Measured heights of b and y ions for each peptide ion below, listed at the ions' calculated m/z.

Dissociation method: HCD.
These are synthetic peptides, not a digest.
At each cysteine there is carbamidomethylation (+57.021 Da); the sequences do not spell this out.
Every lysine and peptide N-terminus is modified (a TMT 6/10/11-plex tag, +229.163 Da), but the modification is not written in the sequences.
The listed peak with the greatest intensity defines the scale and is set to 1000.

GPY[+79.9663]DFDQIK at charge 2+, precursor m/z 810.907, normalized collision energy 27
- 617.418 : 1000 [y3]
- 1004.396 : 830 [b6]
- 742.301 : 650 [b4]
- 376.276 : 590 [y1]
- 287.192 : 580 [b1]
- 879.514 : 550 [y5]
- 1245.539 : 290 [b8]
- 1334.623 : 270 [y8]
- 489.360 : 160 [y2]
- 667.815 : 150 [y8++]
- 1132.455 : 90 [b7]
- 889.369 : 80 [b5]

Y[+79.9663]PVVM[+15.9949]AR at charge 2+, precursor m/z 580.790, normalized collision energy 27
- 175.119 : 1000 [y1]
- 473.200 : 420 [b1]
- 768.389 : 420 [b4]
- 688.381 : 340 [y6]
- 986.462 : 310 [b6]
- 915.425 : 210 [b5]
- 669.321 : 150 [b3]
- 246.156 : 110 [y2]
- 393.191 : 100 [y3]

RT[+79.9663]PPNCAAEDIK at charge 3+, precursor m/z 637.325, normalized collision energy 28
- 672.345 : 1000 [y10++]
- 489.360 : 60 [y2]
- 376.276 : 50 [y1]
- 733.429 : 40 [y4]
- 804.466 : 40 [y5]
- 553.754 : 30 [b7++]
- 567.285 : 30 [b2]
- 604.387 : 30 [y3]
- 284.146 : 20 [b2++]
- 575.292 : 20 [y8++]
- 589.273 : 20 [b8++]
- 623.819 : 20 [y9++]
- 653.794 : 20 [b9++]
- 664.338 : 20 [b3]
- 711.308 : 20 [b10++]
- 438.221 : 10 [b5++]

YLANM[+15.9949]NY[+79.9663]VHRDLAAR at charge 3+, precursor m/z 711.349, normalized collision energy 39
- 175.119 : 1000 [y1]
- 430.277 : 970 [y4]
- 393.234 : 670 [b1]
- 506.318 : 480 [b2]
- 577.355 : 440 [b3]
- 691.398 : 380 [b4]
- 545.304 : 370 [y5]
- 419.736 : 230 [y7++]
- 317.193 : 180 [y3]
- 246.156 : 150 [y2]
- 351.206 : 110 [y6++]
- 647.806 : 100 [y10++]
- 838.433 : 100 [b5]
- 469.270 : 80 [y8++]
- 590.785 : 40 [y9++]
- 701.405 : 40 [y6]

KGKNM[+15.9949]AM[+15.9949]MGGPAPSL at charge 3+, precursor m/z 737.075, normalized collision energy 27
- 316.187 : 1000 [y3]
- 947.519 : 870 [b12++]
- 863.474 : 220 [b10++]
- 834.964 : 80 [b9++]
- 219.134 : 70 [y2]
- 806.453 : 60 [b8++]
- 484.277 : 50 [y5]
- 740.933 : 40 [b7++]
- 912.001 : 30 [b11++]
- 387.224 : 20 [y4]
- 541.298 : 20 [y6]
- 587.428 : 20 [b1]
- 132.102 : 10 [y1]
- 598.320 : 10 [y7]
- 667.415 : 10 [b6++]
- 729.360 : 10 [y8]

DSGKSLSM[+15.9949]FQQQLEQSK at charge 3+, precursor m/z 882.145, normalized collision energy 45
- 567.332 : 1000 [b7++]
- 463.308 : 930 [y2]
- 376.276 : 770 [y1]
- 591.366 : 680 [y3]
- 720.409 : 630 [y4]
- 345.197 : 590 [b1]
- 523.816 : 420 [b6++]
- 833.493 : 420 [y5]
- 467.274 : 380 [b5++]
- 933.541 : 250 [b5]
- 1133.657 : 220 [b7]
- 846.509 : 210 [b4]
- 432.229 : 190 [b2]
- 961.552 : 160 [y6]
- 1046.625 : 150 [b6]
- 423.758 : 140 [b4++]
- 778.413 : 140 [b10++]
- 489.251 : 120 [b3]
- 1089.610 : 100 [y7]
- 640.850 : 90 [b8++]
- 714.384 : 40 [b9++]
- 1364.737 : 40 [y9]

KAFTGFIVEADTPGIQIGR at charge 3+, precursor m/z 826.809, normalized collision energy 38
- 555.839 : 1000 [b6++]
- 612.381 : 550 [b7++]
- 482.305 : 500 [b5++]
- 841.489 : 380 [y8]
- 740.441 : 320 [y7]
- 661.915 : 190 [b8++]
- 726.437 : 140 [b9++]
- 1156.596 : 140 [y11]
- 1027.553 : 120 [y10]
- 1110.671 : 120 [b6]
- 453.794 : 110 [b4++]
- 1255.664 : 110 [y12]
- 956.516 : 100 [y9]
- 403.270 : 90 [b3++]
- 819.469 : 80 [b11++]
- 175.119 : 70 [y1]
- 473.283 : 70 [y4]
- 963.603 : 70 [b5]
- 643.389 : 60 [y6]
- 329.736 : 50 [b2++]
- 370.724 : 50 [y7++]
- 587.428 : 50 [b1]
- 232.140 : 40 [y2]
- 1223.755 : 40 [b7]
- 294.218 : 30 [b1++]
- 345.224 : 30 [y3]
- 658.465 : 30 [b2]
- 805.534 : 30 [b3]
- 906.581 : 30 [b4]
- 586.367 : 20 [y5]
- 761.955 : 20 [b10++]
- 1368.748 : 20 [y13]
- 869.993 : 10 [b12++]
- 1322.824 : 10 [b8]

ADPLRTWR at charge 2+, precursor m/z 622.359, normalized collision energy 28
- 416.234 : 1000 [b2]
- 414.746 : 570 [y6++]
- 828.484 : 400 [y6]
- 175.119 : 150 [y1]
- 301.207 : 80 [b1]
- 626.371 : 60 [b4]
- 462.246 : 50 [y3]
- 535.303 : 40 [b7++]
- 361.198 : 30 [y2]
- 391.740 : 30 [b5++]
- 513.287 : 30 [b3]
- 442.264 : 10 [b6++]
- 472.259 : 10 [y7++]
- 782.472 : 10 [b5]
- 883.520 : 10 [b6]

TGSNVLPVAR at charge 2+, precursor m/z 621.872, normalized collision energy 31
- 801.467 : 1000 [b6]
- 688.383 : 740 [b5]
- 175.119 : 540 [y1]
- 589.314 : 360 [b4]
- 912.526 : 320 [y9]
- 442.277 : 240 [y4]
- 1068.625 : 200 [b9]
- 331.218 : 160 [b1]
- 997.588 : 150 [b8]
- 555.361 : 110 [y5]
- 654.430 : 90 [y6]
- 768.473 : 70 [y7]
- 855.505 : 70 [y8]
- 475.271 : 60 [b3]
- 246.156 : 50 [y2]
- 388.239 : 50 [b2]
- 898.520 : 30 [b7]

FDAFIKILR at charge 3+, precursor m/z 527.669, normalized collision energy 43
- 590.860 : 1000 [b6++]
- 175.119 : 760 [y1]
- 710.371 : 680 [b4]
- 492.266 : 670 [b2]
- 545.371 : 590 [y7++]
- 563.303 : 540 [b3]
- 647.402 : 230 [b7++]
- 823.455 : 230 [b5]
- 703.944 : 190 [b8++]
- 602.884 : 150 [y8++]
- 377.239 : 130 [b1]
- 758.545 : 100 [y4]
- 1204.761 : 100 [y8]
- 288.203 : 90 [y2]
- 401.287 : 80 [y3]
- 509.852 : 70 [y6++]
- 871.629 : 70 [y5]
- 1018.697 : 60 [y6]
- 1089.735 : 40 [y7]
- 379.776 : 20 [y4++]
- 436.318 : 20 [y5++]

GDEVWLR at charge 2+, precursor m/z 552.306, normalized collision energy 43
- 175.119 : 1000 [y1]
- 531.261 : 960 [b3]
- 630.330 : 780 [b4]
- 402.219 : 370 [b2]
- 573.351 : 240 [y4]
- 702.393 : 230 [y5]
- 816.409 : 220 [b5]
- 817.420 : 140 [y6]
- 474.282 : 100 [y3]
- 288.203 : 90 [y2]
- 287.192 : 30 [b1]

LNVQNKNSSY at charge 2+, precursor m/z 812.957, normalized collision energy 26
- 722.420 : 1000 [b9++]
- 1282.659 : 850 [y9]
- 678.904 : 750 [b8++]
- 635.388 : 550 [b7++]
- 1069.548 : 510 [y7]
- 941.489 : 460 [y6]
- 343.254 : 400 [b1]
- 556.366 : 360 [b3]
- 578.366 : 360 [b6++]
- 684.424 : 350 [b4]
- 457.297 : 310 [b2]
- 1168.616 : 250 [y8]
- 798.467 : 180 [b5]
- 827.446 : 180 [y5]